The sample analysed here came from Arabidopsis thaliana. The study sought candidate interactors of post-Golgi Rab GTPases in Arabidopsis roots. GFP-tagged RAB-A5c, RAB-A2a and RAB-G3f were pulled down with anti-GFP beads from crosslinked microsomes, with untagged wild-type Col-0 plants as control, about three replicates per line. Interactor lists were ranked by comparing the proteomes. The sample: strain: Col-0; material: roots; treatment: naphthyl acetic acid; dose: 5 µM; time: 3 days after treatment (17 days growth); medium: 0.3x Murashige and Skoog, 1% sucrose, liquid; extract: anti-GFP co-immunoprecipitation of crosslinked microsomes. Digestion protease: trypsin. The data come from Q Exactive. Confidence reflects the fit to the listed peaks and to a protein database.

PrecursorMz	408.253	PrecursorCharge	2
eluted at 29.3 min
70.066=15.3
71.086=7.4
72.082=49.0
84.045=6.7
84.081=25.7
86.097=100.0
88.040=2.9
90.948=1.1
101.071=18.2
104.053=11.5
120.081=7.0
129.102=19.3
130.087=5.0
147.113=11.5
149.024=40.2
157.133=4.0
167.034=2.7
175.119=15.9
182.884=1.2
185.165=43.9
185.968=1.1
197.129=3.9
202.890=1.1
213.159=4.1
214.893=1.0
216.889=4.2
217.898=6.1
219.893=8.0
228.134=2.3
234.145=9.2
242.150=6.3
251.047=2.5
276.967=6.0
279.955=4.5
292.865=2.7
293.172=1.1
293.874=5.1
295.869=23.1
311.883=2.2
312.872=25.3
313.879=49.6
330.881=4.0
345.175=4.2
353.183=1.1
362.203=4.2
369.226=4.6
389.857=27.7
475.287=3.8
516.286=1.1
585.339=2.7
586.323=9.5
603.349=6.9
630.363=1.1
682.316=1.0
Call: LVQLQSK (99%)
Modified residues: none
Molecular formula: C36H66N10O11
Monoisotopic mass: 814.4913 Da
Bonds covered: 5 of 6
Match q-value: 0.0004
Order not shown by the fragments: L1-V2
Fragment annotation: 72.082 = Imm-V, 84.045 = Imm-Q-NH3, 84.081 = Imm-K-NH3, 86.097 = Imm-L/I, 101.071 = Imm-Q, 129.102 = y1-H2O, 130.087 = y1-NH3, 147.113 = y1, 185.165 = a2, 213.159 = b2, 228.134 = int(VQ), 234.145 = y2, 242.150 = int(QL), 293.172 = y5-H2O^2, 345.175 = y3-NH3, 362.203 = y3, 475.287 = y4, 585.339 = y5-H2O, 586.323 = y5-NH3, 603.349 = y5